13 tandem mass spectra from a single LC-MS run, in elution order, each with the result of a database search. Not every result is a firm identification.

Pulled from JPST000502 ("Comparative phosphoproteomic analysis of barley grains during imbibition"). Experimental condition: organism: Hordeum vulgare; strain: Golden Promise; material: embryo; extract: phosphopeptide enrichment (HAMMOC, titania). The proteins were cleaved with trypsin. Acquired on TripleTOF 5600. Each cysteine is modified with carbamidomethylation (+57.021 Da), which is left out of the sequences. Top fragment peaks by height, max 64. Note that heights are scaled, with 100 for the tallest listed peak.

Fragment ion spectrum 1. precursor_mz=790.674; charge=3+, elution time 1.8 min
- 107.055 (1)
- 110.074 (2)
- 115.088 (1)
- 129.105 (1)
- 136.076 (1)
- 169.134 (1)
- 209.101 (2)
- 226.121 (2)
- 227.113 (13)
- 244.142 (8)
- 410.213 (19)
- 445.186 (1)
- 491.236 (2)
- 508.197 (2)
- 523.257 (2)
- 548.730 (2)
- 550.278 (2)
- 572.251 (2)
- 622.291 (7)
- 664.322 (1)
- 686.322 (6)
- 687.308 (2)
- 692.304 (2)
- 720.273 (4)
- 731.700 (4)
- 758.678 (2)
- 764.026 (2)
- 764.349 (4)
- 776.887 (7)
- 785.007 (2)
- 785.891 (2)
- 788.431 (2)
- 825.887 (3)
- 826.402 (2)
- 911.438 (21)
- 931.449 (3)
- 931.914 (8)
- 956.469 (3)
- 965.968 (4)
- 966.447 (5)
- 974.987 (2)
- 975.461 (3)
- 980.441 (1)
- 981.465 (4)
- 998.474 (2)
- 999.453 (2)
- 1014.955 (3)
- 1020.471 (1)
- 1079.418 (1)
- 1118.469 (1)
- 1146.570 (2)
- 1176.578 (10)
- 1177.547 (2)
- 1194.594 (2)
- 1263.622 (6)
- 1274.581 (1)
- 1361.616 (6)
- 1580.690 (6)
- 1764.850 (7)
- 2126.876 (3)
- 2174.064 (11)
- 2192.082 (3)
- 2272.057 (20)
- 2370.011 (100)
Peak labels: 523.257: y5; 686.322: y6 +Y; 911.438: y8 +PQ; 1274.581: y11 +PVS[Phospho]; 825.887: y14++ +YGR; 931.914: y16++ +PD; 2126.876: y18 +PS[Phospho]; 244.142: b2 +SR; 508.197: b4 +PS[Phospho]; 720.273: b6 +PD; 548.730: b9++ +YGR; 980.441: y9-H3PO4; 1176.578: y11-H3PO4; 776.887: y14-H3PO4++; 1764.850: y16-H3PO4; 1014.955: y18-H3PO4++; 227.113: b2-NH3; 410.213: b4-H3PO4; 622.291: b6-H3PO4; 998.474: b9-H3PO4; 1079.418: b9-NH3; 1194.594: b11-H3PO4; 1361.616: b12-H3PO4; 785.007: p-NH3+++; 2370.011: p; 136.076: imm(Y)
Putative peptide: SRPS[Phospho]PDYGRPVS[Phospho]PQYGAYGR, probable
Calculated monoisotopic mass: 2368.9991 Da

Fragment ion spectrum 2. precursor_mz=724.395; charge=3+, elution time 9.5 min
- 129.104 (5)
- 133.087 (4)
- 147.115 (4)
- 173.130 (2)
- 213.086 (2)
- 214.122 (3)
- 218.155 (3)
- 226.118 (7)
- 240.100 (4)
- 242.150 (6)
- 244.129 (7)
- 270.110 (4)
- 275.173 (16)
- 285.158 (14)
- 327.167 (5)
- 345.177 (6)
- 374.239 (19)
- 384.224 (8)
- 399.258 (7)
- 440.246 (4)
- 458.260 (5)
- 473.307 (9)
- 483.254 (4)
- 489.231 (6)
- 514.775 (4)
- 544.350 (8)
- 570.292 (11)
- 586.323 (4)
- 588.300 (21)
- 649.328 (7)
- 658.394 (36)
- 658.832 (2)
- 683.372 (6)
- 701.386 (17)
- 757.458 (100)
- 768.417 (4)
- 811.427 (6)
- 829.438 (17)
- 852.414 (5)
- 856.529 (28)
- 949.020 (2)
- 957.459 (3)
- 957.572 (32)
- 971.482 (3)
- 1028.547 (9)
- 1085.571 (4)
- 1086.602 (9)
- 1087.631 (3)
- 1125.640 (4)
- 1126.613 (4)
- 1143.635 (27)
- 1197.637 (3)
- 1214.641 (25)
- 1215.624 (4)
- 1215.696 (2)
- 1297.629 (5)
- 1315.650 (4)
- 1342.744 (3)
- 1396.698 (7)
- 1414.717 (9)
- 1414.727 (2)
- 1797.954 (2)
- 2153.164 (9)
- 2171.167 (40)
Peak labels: 147.115: y1 +K; 275.173: y3 +GA; 374.239: y4 +V; 473.307: y5 +V; 544.350: y6 +A; 658.394: y7 +N; 757.458: y8 +V; 856.529: y9 +V; 957.572: y10 +T; 1086.602: y11 +E; 1143.635: y12 +G; 1342.744: y14 +QA; 244.129: b2 +DK; 345.177: b3 +T; 489.231: b5 +GS; 588.300: b6 +V; 701.386: b7 +L; 829.438: b8 +Q; 1028.547: b10 +QA; 514.775: b10++; 1085.571: b11 +G; 1315.650: b13 +ET; 1414.717: b14 +V; 1797.954: b18; 949.020: b19++ +V; 1125.640: y12-H2O; 1126.613: y12-NH3; 1197.637: y13-NH3; 226.118: b2-H2O; 327.167: b3-H2O; 570.292: b6-H2O; 683.372: b7-H2O; 811.427: b8-H2O; 1297.629: b13-H2O; 649.328: b13-H2O++; 1396.698: b14-H2O; 2171.167: p; 242.150: internal-LQ; 285.158: internal-VNA; 384.224: internal-VVNA
Putative peptide: DKTGSVLQQAGETVVNAVVGAK, secure
Calculated monoisotopic mass: 2170.1594 Da

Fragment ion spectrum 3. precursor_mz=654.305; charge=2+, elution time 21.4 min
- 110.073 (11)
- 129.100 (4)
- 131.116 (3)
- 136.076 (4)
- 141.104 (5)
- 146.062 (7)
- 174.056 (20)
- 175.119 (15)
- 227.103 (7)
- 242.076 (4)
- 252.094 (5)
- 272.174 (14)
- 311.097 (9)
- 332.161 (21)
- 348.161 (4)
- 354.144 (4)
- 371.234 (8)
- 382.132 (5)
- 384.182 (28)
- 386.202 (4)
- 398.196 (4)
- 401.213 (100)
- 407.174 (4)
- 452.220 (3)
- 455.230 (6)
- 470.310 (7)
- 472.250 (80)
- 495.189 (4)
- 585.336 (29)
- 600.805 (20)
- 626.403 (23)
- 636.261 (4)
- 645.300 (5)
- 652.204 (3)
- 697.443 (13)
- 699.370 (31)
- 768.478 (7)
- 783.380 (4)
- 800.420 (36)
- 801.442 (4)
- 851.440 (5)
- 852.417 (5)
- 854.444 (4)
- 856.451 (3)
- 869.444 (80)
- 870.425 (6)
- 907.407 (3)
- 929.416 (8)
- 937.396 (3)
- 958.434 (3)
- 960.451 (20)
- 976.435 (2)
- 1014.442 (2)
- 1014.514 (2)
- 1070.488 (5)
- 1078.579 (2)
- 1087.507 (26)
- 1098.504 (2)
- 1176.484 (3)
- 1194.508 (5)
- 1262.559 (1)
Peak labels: 175.119: y1 +R; 272.174: y2 +P; 371.234: y3 +V; 470.310: y4 +V; 626.403: y6 +GV; 697.443: y7 +A; 768.478: y8 +A; 645.300: p-H2O++
Putative peptide: [Acetyl]-ASS[Phospho]GDAAGVVVPR, favoured or [Acetyl]-AS[Phospho]SGDAAGVVVPR, outside chance
Localization is not certain.

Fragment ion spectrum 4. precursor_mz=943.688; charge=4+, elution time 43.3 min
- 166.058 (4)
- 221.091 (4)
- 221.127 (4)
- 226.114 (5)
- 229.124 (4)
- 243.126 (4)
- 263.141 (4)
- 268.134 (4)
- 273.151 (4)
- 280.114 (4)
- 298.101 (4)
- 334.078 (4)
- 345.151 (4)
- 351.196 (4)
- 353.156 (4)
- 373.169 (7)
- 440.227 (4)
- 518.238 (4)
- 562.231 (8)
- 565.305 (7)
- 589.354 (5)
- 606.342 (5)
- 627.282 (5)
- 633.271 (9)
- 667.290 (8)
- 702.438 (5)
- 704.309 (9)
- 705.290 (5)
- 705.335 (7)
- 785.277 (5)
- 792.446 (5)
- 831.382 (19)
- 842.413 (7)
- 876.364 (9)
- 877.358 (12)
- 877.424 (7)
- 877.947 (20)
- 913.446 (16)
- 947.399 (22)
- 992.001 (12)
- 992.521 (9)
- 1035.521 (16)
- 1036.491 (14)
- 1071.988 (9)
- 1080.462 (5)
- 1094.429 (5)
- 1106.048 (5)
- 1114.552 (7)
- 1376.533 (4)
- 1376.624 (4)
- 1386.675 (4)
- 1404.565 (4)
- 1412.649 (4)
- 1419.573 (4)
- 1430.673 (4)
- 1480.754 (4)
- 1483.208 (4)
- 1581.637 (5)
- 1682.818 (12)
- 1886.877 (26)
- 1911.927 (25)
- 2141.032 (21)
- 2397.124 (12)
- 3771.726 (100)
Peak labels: 1682.818: y14; 877.424: y15++ +A; 1911.927: y17 +SA; 992.001: y18++ +A; 1035.521: y19++ +S; 2141.032: y20 +A; 1114.552: y21++ +S; 562.231: b5; 633.271: b6 +A; 704.309: b7 +A; 876.364: b9 +GD; 947.399: b10 +A; 1106.048: y21-NH3++; 334.078: b3-H2O; 606.342: b7-H3PO4
Putative peptide: PSS[Phospho]PLAAGDAPSTSGPASASASAAPADDDDRVFLVQHR, favoured or PS[Phospho]SPLAAGDAPSTSGPASASASAAPADDDDRVFLVQHR, outside chance
Localization is not certain.

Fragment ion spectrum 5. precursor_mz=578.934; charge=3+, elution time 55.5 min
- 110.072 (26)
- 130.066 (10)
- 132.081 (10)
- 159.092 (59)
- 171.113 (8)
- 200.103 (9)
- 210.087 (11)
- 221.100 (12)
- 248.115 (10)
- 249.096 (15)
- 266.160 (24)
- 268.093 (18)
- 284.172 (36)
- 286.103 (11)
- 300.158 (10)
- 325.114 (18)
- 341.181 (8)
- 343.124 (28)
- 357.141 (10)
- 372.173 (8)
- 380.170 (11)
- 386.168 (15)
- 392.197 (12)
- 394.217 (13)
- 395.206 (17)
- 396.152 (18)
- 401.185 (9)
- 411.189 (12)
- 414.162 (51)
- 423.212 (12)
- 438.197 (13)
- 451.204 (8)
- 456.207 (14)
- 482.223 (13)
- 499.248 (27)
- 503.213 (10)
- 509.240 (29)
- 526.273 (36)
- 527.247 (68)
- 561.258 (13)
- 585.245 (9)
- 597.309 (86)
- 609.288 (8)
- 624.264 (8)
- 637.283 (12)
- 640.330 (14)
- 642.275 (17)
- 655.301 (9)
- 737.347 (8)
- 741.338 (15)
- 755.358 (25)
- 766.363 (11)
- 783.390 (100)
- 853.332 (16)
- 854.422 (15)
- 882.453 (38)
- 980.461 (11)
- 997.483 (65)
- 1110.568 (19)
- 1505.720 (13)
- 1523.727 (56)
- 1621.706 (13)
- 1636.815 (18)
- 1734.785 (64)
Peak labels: 284.172: y2 +HK; 526.273: y4 +NQ; 597.309: y5 +A; 783.390: y6 +W; 392.197: y6++; 882.453: y7 +V; 997.483: y8 +D; 499.248: y8++; 1110.568: y9 +I; 1621.706: y14; 171.113: b2 +IG; 853.332: b8; 266.160: y2-H2O; 394.217: y3-H2O; 395.206: y3-NH3; 509.240: y4-NH3; 766.363: y6-NH3; 980.461: y8-NH3; 1523.727: y14-H3PO4; 341.181: b4-H3PO4; 456.207: b5-H3PO4; 527.247: b6-H3PO4; 640.330: b7-H3PO4; 755.358: b8-H3PO4; 854.422: b9-H3PO4; 1734.785: p; 300.158: internal-DAI; 380.170: internal-NQH; 451.204: internal-ANQH; 110.072: imm(H); 159.092: imm(W)
Putative peptide: IGS[Phospho]TDAIDVWANQHK, favoured or IGST[Phospho]DAIDVWANQHK, outside chance
Localization is not certain.

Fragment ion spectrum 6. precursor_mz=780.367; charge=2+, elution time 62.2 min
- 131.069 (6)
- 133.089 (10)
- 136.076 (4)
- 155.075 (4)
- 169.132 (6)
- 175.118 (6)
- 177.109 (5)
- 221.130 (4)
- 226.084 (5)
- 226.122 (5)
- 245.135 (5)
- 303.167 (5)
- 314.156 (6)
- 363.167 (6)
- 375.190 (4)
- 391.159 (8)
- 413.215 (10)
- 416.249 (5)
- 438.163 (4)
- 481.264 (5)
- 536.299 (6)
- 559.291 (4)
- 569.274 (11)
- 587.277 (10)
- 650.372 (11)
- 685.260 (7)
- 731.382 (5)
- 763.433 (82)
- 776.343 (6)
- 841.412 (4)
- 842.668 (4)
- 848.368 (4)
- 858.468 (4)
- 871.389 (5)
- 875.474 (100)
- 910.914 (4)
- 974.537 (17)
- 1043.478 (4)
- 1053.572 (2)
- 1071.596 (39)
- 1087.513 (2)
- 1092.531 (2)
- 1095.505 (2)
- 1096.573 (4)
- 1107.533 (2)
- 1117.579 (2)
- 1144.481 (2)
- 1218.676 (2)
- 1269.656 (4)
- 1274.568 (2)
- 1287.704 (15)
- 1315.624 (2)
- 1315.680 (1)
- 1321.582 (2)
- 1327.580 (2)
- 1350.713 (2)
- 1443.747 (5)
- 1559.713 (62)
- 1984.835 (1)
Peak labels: 175.118: y1 +R; 650.372: y5; 875.474: y7 +PQ; 974.537: y8 +V; 1071.596: y9 +P; 536.299: y9++; 1218.676: y10 +F; 685.260: b6; 1144.481: b10; 1287.704: y11-H3PO4; 391.159: b4-H3PO4; 587.277: b6-H3PO4; 731.382: p-H3PO4++; 363.167: internal-QYA; 136.076: imm(Y)
Putative peptide: SSS[Phospho]FPVPQYALQR, favoured or S[Phospho]SSFPVPQYALQR, outside chance or SS[Phospho]SFPVPQYALQR, outside chance
Localization is not certain.

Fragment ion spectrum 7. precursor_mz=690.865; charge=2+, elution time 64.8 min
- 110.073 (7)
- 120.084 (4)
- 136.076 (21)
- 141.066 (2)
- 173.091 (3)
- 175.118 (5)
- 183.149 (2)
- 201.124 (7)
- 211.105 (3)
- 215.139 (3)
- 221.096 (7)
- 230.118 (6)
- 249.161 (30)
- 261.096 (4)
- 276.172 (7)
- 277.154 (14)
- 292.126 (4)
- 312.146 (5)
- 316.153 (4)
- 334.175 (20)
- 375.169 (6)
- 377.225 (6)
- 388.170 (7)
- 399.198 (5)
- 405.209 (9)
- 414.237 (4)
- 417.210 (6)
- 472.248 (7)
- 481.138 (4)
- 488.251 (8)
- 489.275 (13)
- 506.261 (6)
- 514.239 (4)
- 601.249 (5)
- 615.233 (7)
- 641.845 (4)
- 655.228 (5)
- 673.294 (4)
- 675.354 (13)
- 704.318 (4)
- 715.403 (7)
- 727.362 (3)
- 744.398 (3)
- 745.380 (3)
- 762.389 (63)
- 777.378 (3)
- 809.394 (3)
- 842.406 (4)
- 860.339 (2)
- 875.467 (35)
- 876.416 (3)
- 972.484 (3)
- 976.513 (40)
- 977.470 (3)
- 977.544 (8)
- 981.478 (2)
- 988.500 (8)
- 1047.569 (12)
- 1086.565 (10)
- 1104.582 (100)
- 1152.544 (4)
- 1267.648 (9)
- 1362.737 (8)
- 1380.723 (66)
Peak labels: 175.118: y1 +R; 276.172: y2 +T; 489.275: y4 +NV; 675.354: y5 +W; 762.389: y6 +S; 875.467: y7 +L; 976.513: y8 +T; 1047.569: y9 +A; 1104.582: y10 +G; 1267.648: y11 +Y; 277.154: b2 +LY; 334.175: b3 +G; 405.209: b4 +A; 506.261: b5 +T; 472.248: y4-NH3; 1086.565: y10-H2O; 488.251: b5-H2O; 988.500: b9-H2O; 249.161: a2; 1380.723: p; 173.091: internal-AT; 201.124: internal-LS; 215.139: internal-TL; 136.076: imm(Y)
Putative peptide: LYGATLSWNVTR, secure
Calculated monoisotopic mass: 1379.7197 Da

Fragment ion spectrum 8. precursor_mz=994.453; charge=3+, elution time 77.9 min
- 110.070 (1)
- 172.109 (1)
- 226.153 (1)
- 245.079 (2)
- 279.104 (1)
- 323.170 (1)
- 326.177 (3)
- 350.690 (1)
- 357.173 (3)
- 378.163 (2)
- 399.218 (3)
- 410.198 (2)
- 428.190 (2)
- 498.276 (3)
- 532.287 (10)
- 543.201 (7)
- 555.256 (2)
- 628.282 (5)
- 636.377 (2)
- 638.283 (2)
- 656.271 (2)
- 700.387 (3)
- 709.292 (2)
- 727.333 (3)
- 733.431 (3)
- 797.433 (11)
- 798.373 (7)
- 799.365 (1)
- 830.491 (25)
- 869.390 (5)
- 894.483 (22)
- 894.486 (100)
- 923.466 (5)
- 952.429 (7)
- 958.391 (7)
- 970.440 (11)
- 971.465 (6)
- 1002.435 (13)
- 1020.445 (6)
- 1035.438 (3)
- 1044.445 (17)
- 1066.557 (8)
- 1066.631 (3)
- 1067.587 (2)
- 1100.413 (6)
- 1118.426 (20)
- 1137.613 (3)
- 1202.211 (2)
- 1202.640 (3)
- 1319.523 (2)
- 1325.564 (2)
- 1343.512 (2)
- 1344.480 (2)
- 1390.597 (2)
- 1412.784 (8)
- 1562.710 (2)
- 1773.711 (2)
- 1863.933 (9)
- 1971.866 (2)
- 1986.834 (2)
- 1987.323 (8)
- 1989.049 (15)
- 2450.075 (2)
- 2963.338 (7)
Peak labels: 532.287: y4; 700.387: y6 +PA; 350.690: y6++; 797.433: y7 +P; 399.218: y7++; 894.486: y8 +P; 498.276: y9++ +T; 1066.557: y10 +A; 1137.613: y11 +A; 1863.933: y19; 1118.426: b10; 1343.512: b13 +PGA; 1773.711: b17; 1986.834: b20 +AAA; 2450.075: b25; 733.431: y7-CH4SO; 830.491: y8-CH4SO; 923.466: y19-H2O++; 357.173: b4-H3PO4; 1020.445: b10-H3PO4; 1100.413: b10-H2O; 543.201: internal-PGASDD
Putative peptide: S[Phospho]SSLAAM[Oxidation]CTLPGASDDLAAATPPPAPLM[Oxidation]R, uncertain or SSS[Phospho]LAAM[Oxidation]CTLPGASDDLAAATPPPAPLM[Oxidation]R, outside chance or SS[Phospho]SLAAM[Oxidation]CTLPGASDDLAAATPPPAPLM[Oxidation]R, outside chance or SSSLAAM[Oxidation]CT[Phospho]LPGASDDLAAATPPPAPLM[Oxidation]R, outside chance
Localization is not certain.

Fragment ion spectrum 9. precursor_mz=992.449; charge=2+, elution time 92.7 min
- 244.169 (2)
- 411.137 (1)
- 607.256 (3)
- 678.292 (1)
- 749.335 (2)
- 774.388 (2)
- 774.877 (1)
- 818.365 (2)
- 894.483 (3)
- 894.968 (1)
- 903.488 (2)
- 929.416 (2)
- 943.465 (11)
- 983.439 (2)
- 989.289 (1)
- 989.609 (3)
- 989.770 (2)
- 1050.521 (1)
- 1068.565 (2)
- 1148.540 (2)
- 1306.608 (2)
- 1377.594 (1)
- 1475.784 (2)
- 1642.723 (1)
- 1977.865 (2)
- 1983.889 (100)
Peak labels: 244.169: y2 +PK; 1068.565: y11; 1306.608: y13 +AS[Phospho]; 411.137: b3 +SRS[Phospho]; 607.256: b5 +PV; 678.292: b6 +A; 749.335: b7 +A; 1475.784: y16-H3PO4; 818.365: b8-H3PO4; 943.465: p-H3PO4++; 983.439: p-H2O++; 1983.889: p
Putative peptide: SRS[Phospho]PVAAS[Phospho]PVVNGEAASPK, uncertain or S[Phospho]RSPVAAS[Phospho]PVVNGEAASPK, outside chance or SRS[Phospho]PVAASPVVNGEAAS[Phospho]PK, outside chance or S[Phospho]RSPVAASPVVNGEAAS[Phospho]PK, outside chance
Localization is not certain.

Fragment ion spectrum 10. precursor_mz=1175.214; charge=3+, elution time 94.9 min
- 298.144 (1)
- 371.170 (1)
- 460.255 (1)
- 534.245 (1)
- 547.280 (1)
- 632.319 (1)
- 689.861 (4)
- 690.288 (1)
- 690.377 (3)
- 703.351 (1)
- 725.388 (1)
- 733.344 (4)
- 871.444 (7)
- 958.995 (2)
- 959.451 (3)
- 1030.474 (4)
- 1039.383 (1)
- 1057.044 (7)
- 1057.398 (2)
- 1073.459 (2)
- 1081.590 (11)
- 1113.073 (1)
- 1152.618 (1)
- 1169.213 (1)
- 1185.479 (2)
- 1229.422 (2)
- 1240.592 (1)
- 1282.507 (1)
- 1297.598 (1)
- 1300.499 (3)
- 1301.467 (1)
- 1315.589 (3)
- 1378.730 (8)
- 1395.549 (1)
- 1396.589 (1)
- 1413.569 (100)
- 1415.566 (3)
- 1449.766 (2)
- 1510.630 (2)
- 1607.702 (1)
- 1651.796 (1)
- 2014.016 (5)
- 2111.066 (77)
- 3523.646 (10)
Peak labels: 632.319: y6; 703.351: y7 +A; 871.444: y9 +PA; 1081.590: y11 +PL; 1152.618: y12 +A; 1378.730: y14 +PE; 689.861: y14++; 1449.766: y15 +A; 725.388: y15++; 1651.796: y17 +SD; 958.995: y20++ +PPA; 2014.016: y21 +P; 2111.066: y22 +P; 1057.398: b10; 1300.499: b13 +GDA; 1413.569: b14 +L; 1510.630: b15 +P; 1607.702: b16 +P; 1073.459: b22++; 690.288: b7-H3PO4; 1039.383: b10-H2O; 1315.589: b14-H3PO4; 1395.549: b14-H2O; 298.144: a3; 1169.213: p-H2O+++; 3523.646: p; 460.255: internal-PPPPA
Putative peptide: [Acetyl]-ADPAHSS[Phospho]PTAGDALPPPPASDAPEAPLPAAAADLDK, favoured or [Acetyl]-ADPAHS[Phospho]SPTAGDALPPPPASDAPEAPLPAAAADLDK, outside chance
Localization is not certain.

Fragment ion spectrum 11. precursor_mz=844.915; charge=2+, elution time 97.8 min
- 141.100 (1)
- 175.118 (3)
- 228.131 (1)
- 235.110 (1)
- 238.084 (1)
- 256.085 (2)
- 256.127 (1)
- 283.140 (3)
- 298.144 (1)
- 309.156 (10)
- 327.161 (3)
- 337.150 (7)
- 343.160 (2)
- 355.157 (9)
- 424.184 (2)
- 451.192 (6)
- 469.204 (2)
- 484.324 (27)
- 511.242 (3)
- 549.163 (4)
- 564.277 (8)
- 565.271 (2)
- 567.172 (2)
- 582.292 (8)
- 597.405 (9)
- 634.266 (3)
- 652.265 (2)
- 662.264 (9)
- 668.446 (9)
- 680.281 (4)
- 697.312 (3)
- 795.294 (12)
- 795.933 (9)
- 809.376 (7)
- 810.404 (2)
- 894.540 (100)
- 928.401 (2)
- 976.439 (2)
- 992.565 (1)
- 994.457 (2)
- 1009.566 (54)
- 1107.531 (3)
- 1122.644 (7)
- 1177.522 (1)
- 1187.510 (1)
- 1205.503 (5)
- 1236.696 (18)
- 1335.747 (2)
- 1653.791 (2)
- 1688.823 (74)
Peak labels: 175.118: y1 +R; 484.324: y4 +PLV; 597.405: y5 +L; 668.446: y6 +A; 894.540: y8 +PE; 1009.566: y9 +D; 1122.644: y10 +I; 1236.696: y11 +N; 1335.747: y12 +V; 567.172: b5; 795.294: b7 +ID; 1205.503: b11; 355.157: b4-H3PO4; 469.204: b5-H3PO4; 549.163: b5-H2O; 582.292: b6-H3PO4; 662.264: b6-H2O; 697.312: b7-H3PO4; 994.457: b10-H3PO4; 1107.531: b11-H3PO4; 1187.510: b11-H2O; 795.933: p-H3PO4++; 1688.823: p; 343.160: internal-NID
Putative peptide: EGS[Phospho]VNIDPEALPLVR, secure
Calculated monoisotopic mass: 1687.8182 Da

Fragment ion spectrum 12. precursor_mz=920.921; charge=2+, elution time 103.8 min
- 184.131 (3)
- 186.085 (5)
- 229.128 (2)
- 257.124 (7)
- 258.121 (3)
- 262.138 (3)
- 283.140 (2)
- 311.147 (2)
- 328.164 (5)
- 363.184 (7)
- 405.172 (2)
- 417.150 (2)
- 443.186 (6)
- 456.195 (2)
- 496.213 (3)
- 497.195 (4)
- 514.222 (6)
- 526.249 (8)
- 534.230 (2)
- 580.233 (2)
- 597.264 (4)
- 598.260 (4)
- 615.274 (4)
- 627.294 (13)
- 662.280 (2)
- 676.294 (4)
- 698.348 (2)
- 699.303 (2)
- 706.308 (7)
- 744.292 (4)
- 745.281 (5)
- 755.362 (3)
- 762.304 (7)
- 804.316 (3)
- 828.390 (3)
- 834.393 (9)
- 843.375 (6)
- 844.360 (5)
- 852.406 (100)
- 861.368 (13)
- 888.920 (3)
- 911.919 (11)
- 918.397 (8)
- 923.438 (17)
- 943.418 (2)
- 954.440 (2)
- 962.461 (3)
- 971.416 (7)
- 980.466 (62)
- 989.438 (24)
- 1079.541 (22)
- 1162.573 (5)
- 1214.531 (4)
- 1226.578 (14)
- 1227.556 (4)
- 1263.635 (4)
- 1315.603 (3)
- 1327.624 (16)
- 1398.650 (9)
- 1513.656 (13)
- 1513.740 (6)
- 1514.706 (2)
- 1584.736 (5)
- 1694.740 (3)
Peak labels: 262.138: y2 +DK; 363.184: y3 +T; 526.249: y4 +Y; 627.294: y5 +T; 698.348: y6 +A; 755.362: y7 +G; 852.406: y8 +P; 923.438: y9 +A; 980.466: y10 +G; 1079.541: y11 +V; 1226.578: y12 +M[Oxidation]; 1327.624: y13 +T; 1398.650: y14 +A; 1513.656: y15 +D; 1584.736: y16 +A; 828.390: y17++ +A; 186.085: b2 +NA; 257.124: b3 +A; 328.164: b4 +A; 443.186: b5 +D; 514.222: b6 +A; 615.274: b7 +T; 762.304: b8 +M[Oxidation]; 861.368: b9 +V; 918.397: b10 +G; 989.438: b11 +A; 1214.531: b14 +PGA; 1315.603: b15 +T; 1694.740: b18 +YTD; 834.393: y8-H2O; 962.461: y10-H2O; 1162.573: y12-CH4SO; 496.213: b6-H2O; 497.195: b6-NH3; 597.264: b7-H2O; 744.292: b8-H2O; 745.281: b8-NH3; 843.375: b9-H2O; 844.360: b9-NH3; 971.416: b11-H2O; 229.128: a3; 888.920: p-CH4SO++; 911.919: p-H2O++; 283.140: internal-GAPG
Putative peptide: NAAADATM[Oxidation]VGAPGATYTDK, secure
Calculated monoisotopic mass: 1839.8309 Da

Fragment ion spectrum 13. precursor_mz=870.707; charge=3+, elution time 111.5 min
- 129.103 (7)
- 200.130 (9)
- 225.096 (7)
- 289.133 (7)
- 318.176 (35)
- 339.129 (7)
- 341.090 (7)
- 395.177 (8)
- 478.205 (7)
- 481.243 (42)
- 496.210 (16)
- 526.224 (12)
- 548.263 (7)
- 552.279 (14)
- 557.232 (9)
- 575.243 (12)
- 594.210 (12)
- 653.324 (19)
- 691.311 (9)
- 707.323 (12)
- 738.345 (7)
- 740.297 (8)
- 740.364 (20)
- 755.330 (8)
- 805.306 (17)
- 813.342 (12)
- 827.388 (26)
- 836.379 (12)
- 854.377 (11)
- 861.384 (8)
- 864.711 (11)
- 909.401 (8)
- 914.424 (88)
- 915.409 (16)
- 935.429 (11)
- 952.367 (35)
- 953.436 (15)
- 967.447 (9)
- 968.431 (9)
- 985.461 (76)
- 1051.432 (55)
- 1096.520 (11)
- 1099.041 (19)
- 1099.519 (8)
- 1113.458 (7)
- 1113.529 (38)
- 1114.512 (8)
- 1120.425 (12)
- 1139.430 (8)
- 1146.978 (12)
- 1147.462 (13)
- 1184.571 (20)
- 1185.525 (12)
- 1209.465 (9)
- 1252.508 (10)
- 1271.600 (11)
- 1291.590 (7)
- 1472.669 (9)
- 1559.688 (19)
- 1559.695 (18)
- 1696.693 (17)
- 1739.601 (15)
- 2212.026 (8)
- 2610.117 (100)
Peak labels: 318.176: y3 +GNK; 481.243: y4 +Y; 552.279: y5 +A; 653.324: y6 +T; 740.364: y7 +S; 827.388: y8 +S; 914.424: y9 +S; 985.461: y10 +A; 1113.529: y11 +Q; 1184.571: y12 +A; 1271.600: y13 +S; 1472.669: y16 +GGS; 1559.695: y17 +S; 225.096: b2 +HS; 805.306: b7; 952.367: b8 +F; 1051.432: b9 +V; 526.224: b9++; 1252.508: b12 +SGG; 813.342: b16++; 1696.693: b17 +A; 1146.978: b23++; 129.103: y1-H2O; 967.447: y10-H2O; 968.431: y10-NH3; 548.263: y11-H2O++; 395.177: b4-H2O; 496.210: b5-H3PO4; 707.323: b7-H3PO4; 854.377: b8-H3PO4; 953.436: b9-H3PO4; 1120.425: b10-H2O; 740.297: b15-H2O++; 864.711: p-H2O+++; 2610.117: p
Putative peptide: HSTST[Phospho]PNFVSGGSSAQASSSTAYGNK, uncertain or HSTS[Phospho]TPNFVSGGSSAQASSSTAYGNK, outside chance or HST[Phospho]STPNFVSGGSSAQASSSTAYGNK, outside chance
Localization is not certain.